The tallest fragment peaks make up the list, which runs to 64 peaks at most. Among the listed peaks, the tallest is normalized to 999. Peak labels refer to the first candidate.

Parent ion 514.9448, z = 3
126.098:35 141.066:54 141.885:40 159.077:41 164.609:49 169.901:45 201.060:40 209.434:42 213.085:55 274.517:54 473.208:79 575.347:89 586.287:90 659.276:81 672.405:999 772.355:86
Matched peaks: 159.077 is a2+; 213.085 is internal-DP; 473.208 is internal-PDLM(+15.99); 575.347 is y5+; 586.287 is internal-PDLM(+15.99)L; 659.276 is b6+; 672.405 is y6+; 772.355 is b7+
Sequence: ADPDLM(+15.99)LVPTLVSR (confidence 90%)
PTMs: oxidation on M6
Precursor mass error: +0.2 ppm
Share of listed intensity explained: 81%
Species: Trichoplusia ni

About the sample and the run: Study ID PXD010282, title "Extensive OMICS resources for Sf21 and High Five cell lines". Organisms in this study: Spodoptera frugiperda and Trichoplusia ni. Conditions of this sample: strain: High Five; material: cells; extract: tryptic peptides, high pH reversed-phase prefractionated; method: MaxQuant Andromeda peak list, HCD FTMS. Enzyme: trypsin. Charge deconvolution was applied to those fragments whose charge was readable.